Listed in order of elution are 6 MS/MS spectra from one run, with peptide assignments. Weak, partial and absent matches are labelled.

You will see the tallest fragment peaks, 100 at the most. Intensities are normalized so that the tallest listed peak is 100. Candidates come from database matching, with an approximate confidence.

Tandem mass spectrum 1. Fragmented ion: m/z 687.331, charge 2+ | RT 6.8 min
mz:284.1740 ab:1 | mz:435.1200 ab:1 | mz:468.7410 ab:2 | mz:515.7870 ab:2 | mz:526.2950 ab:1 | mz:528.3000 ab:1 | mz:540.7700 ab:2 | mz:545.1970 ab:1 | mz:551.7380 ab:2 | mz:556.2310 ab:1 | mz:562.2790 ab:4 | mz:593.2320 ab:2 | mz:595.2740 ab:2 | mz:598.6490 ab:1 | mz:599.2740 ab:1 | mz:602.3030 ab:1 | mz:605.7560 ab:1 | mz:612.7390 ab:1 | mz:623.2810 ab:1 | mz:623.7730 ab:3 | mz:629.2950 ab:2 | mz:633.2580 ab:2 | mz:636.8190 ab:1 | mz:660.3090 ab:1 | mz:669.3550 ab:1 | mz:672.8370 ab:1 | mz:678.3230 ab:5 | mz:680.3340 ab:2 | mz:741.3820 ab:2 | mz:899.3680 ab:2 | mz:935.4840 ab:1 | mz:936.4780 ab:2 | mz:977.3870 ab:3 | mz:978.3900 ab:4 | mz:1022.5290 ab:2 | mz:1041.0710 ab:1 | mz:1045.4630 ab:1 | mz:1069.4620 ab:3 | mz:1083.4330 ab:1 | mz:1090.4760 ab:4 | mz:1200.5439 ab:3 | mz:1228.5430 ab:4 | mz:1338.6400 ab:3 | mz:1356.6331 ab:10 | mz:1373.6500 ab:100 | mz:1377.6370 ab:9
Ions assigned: 284.1740: y2 +HK, 526.2950: y4 +EI, 741.3820: y6 +TN, 935.4840: y7 +H[Carbamidomethyl], 562.2790: y9++ +TS, 633.2580: b5, 977.3870: b8 +TNE, 1090.4760: b9 +I, 605.7560: b10-NH3++, 678.3230: parent-H2O++
Potential peptides: {"SYTSH[Carbamidomethyl]TNEIHK": "very weak, 35%", "something unlisted": "moderate, 65%"}

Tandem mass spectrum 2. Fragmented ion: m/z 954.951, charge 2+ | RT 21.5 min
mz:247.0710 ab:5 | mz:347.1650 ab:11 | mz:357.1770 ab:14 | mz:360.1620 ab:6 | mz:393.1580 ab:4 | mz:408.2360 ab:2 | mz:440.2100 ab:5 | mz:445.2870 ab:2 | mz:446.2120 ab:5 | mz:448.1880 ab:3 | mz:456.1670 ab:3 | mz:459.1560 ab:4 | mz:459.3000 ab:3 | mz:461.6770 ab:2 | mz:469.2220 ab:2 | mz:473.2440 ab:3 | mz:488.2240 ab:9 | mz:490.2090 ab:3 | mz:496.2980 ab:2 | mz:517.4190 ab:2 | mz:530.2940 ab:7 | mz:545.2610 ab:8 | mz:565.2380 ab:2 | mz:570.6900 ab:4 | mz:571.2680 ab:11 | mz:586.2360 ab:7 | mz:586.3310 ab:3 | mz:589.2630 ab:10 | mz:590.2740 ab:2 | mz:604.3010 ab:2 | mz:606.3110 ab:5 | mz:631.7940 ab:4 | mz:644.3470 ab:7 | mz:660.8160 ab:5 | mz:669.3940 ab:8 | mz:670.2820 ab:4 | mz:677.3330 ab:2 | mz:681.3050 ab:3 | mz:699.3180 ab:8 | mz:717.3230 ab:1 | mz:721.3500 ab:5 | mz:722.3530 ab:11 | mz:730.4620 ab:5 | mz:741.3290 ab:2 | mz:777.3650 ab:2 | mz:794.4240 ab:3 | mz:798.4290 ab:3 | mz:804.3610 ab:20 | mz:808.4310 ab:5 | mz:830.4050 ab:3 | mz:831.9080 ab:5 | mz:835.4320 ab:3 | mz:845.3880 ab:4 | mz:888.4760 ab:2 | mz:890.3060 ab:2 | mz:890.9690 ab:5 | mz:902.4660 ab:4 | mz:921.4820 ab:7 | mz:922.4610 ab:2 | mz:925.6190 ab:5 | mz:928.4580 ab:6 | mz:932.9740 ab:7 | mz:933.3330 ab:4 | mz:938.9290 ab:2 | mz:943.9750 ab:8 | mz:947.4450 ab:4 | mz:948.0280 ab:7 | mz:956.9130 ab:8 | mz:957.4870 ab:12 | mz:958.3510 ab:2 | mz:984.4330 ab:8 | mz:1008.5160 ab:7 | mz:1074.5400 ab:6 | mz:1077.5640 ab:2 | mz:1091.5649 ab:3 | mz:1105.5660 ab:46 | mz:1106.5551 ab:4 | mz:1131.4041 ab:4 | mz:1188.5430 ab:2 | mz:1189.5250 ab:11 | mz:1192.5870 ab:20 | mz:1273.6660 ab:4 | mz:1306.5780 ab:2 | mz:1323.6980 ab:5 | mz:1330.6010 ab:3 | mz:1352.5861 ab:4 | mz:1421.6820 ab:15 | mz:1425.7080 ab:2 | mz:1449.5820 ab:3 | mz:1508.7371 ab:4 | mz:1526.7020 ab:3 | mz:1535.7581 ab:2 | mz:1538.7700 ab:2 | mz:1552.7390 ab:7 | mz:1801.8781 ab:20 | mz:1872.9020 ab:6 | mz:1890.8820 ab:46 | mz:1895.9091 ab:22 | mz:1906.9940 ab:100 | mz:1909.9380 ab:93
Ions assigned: 347.1650: y3 +GDR, 604.3010: y6 +ASV, 1105.5660: y11, 1192.5870: y12 +S, 660.8160: y13++ +Q, 1421.6820: y14 +T, 1552.7390: y15 +M, 357.1770: b3 +DIQ, 488.2240: b4 +M, 589.2630: b5 +T, 717.3230: b6 +Q, 804.3610: b7 +S, 699.3180: b6-H2O, 448.1880: int MTQS
Potential peptides: {"DIQMTQSP[Oxidation]STLSASVGDR": "very weak, 35%", "something unlisted": "moderate, 65%"}

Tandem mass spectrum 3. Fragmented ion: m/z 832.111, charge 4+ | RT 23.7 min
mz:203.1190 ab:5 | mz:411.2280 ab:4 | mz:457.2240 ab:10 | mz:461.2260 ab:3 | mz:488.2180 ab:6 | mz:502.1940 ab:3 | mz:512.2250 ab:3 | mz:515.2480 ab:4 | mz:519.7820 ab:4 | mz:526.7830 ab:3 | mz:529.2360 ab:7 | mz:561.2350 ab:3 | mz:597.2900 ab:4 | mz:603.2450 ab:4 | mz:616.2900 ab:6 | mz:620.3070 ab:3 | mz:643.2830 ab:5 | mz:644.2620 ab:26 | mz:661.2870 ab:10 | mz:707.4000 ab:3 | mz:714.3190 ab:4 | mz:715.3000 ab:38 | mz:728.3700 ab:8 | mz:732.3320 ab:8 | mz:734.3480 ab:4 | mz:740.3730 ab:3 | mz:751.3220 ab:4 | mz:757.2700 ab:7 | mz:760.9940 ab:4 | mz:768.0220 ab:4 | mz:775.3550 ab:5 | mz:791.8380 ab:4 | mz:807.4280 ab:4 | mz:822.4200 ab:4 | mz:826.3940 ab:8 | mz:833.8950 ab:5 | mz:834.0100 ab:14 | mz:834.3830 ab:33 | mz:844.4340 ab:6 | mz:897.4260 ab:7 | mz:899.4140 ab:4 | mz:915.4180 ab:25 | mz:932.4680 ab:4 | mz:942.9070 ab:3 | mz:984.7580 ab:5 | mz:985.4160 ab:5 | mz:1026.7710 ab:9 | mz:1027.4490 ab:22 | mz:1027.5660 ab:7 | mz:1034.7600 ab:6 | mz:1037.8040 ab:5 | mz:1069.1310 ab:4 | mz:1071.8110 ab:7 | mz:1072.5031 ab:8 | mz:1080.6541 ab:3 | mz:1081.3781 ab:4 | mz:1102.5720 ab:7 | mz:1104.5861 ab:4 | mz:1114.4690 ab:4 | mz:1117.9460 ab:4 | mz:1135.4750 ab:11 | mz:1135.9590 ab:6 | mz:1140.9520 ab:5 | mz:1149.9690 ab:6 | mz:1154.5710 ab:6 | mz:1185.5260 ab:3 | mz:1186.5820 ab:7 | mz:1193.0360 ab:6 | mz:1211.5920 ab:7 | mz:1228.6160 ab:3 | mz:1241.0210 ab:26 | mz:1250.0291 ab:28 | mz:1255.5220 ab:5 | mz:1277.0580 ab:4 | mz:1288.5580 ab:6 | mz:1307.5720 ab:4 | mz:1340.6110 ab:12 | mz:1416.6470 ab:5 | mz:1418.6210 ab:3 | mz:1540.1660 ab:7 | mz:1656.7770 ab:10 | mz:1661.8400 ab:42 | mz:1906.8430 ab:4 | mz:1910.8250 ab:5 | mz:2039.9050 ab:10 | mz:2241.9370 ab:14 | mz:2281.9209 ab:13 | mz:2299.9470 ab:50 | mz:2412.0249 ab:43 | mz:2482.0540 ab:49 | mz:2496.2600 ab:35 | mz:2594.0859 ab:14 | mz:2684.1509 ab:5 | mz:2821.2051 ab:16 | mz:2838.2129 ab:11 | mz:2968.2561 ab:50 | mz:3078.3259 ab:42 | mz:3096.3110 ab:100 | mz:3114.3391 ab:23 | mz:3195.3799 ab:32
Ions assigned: nothing assigned
Potential peptides: unidentified

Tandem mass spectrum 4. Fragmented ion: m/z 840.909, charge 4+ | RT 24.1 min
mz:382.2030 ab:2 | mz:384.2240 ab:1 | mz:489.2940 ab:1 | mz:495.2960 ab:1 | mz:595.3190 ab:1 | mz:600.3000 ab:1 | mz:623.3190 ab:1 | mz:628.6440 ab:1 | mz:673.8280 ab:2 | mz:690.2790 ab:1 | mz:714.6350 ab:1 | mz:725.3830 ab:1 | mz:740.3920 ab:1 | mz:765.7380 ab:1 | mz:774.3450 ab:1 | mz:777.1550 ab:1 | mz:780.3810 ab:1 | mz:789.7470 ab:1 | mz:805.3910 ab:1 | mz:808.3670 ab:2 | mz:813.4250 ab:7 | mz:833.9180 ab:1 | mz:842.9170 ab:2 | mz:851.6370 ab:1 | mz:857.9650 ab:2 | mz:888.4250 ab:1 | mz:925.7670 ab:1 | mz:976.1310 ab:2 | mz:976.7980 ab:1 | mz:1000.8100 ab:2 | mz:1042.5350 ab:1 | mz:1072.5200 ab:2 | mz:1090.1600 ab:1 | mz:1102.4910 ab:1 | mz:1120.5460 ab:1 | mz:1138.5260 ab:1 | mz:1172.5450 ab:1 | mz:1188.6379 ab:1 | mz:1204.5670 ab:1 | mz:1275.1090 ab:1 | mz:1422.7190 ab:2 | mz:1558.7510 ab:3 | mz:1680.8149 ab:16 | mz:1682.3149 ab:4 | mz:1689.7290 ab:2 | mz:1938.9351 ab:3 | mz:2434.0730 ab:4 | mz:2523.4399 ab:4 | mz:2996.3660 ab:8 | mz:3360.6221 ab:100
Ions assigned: nothing assigned
Potential peptides: unidentified

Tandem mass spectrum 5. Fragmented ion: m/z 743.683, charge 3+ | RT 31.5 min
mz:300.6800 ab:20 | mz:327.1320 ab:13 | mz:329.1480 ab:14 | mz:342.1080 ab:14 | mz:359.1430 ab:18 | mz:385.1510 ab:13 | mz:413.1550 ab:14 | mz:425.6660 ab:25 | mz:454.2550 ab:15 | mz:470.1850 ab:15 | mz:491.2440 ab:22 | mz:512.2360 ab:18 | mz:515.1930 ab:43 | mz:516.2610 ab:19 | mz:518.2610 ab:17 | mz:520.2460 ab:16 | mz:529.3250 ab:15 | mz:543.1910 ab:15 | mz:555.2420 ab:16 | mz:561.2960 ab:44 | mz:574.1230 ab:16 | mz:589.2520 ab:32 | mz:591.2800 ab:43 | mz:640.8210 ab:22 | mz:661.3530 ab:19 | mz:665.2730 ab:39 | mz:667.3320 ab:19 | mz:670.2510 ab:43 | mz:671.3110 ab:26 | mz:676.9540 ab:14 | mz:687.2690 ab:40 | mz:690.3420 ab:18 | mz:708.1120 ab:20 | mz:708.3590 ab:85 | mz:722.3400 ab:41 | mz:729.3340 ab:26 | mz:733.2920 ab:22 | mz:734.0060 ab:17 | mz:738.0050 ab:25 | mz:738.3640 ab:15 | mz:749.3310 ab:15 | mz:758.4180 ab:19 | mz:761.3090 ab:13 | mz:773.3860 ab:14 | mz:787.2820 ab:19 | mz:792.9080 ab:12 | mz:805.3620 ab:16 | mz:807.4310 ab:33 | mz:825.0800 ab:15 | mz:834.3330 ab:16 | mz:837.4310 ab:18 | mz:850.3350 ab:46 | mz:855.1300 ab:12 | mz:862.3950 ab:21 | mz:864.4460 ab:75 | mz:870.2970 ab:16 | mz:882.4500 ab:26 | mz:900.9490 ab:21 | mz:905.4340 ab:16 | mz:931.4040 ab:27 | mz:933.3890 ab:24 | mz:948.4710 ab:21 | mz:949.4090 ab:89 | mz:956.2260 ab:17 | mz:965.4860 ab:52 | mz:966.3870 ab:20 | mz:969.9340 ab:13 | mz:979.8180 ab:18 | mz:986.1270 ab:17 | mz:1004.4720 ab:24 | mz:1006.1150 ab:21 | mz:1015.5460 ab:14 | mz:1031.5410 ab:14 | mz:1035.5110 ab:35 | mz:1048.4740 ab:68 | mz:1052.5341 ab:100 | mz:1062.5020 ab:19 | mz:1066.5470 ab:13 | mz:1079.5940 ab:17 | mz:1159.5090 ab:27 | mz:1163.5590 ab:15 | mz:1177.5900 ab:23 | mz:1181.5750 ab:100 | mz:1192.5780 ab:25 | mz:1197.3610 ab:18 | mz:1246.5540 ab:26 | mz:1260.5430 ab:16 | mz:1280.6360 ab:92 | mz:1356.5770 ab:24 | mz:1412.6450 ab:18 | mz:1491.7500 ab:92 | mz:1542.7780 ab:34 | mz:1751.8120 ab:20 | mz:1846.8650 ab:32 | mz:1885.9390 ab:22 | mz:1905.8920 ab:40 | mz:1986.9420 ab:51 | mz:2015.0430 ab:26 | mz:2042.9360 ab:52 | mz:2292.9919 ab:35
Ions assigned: nothing assigned
Potential peptides: no peptide assigned

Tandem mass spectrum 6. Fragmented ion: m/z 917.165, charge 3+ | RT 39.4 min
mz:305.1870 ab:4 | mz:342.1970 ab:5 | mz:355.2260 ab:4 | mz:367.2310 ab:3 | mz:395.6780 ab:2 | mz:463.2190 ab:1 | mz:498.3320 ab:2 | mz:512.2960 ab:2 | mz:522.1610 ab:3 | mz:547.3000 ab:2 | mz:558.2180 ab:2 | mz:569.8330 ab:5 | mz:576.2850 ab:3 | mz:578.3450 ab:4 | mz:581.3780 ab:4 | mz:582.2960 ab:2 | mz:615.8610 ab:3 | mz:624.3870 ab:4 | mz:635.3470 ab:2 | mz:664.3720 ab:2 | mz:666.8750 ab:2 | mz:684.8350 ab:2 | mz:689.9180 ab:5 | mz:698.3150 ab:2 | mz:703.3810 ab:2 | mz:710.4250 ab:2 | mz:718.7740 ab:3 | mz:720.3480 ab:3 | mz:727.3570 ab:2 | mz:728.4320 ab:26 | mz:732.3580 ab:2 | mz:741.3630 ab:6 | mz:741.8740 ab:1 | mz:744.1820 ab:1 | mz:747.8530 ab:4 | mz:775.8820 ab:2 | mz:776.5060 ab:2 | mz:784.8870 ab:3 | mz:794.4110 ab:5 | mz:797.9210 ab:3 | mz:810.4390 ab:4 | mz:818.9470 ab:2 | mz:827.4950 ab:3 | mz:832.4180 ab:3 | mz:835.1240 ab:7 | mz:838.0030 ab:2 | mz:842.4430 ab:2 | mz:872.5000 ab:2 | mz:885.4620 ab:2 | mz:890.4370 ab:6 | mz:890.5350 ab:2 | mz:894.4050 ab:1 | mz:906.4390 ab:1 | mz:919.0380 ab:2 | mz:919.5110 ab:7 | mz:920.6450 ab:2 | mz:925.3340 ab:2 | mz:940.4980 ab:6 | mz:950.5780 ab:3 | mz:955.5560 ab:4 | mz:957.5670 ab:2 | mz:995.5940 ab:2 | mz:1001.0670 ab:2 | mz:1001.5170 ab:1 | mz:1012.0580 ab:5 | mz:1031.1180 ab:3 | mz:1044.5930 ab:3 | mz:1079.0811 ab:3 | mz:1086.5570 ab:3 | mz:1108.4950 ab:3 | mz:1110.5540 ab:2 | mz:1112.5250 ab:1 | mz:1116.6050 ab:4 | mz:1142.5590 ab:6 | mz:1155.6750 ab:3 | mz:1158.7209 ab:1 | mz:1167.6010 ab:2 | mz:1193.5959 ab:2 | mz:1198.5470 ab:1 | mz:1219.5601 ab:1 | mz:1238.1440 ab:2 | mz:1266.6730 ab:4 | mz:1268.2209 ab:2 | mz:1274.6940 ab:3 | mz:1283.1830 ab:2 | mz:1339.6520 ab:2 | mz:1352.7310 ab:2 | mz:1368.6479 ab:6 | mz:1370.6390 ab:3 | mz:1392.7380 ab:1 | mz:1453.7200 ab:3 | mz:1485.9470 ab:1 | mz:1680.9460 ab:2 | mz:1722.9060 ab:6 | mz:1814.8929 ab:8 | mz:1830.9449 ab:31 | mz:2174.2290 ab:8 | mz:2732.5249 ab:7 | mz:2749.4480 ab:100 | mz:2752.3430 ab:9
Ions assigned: 728.4320: y6, 827.4950: y7 +V, 955.5560: y8 +Q, 1155.6750: y10 +SL, 578.3450: y10++, 463.2190: b4, 1368.6479: b12, 684.8350: b12++, 741.3630: b13++ +L, 797.9210: b14++ +L, 1116.6050: b20++, 1266.6730: b22++ +K[Carbamidomethyl]D, 710.4250: y6-H2O, 569.8330: y10-NH3++, 1079.0811: y19-NH3++, 732.3580: b7-H2O, 832.4180: b15-H2O++
Potential peptides: {"VDFTLSSERDFALLSLQVPLK[Carbamidomethyl]DAK": "very weak, 25%", "VDFTLSSERDFALLSLQVPLKD[Carbamidomethyl]AK": "very weak, 15%", "something unlisted": "weak, 60%"}

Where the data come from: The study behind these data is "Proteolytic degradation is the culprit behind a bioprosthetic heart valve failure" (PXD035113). The sample was sourced from Homo sapiens. Digest: trypsin. Spectra from maXis.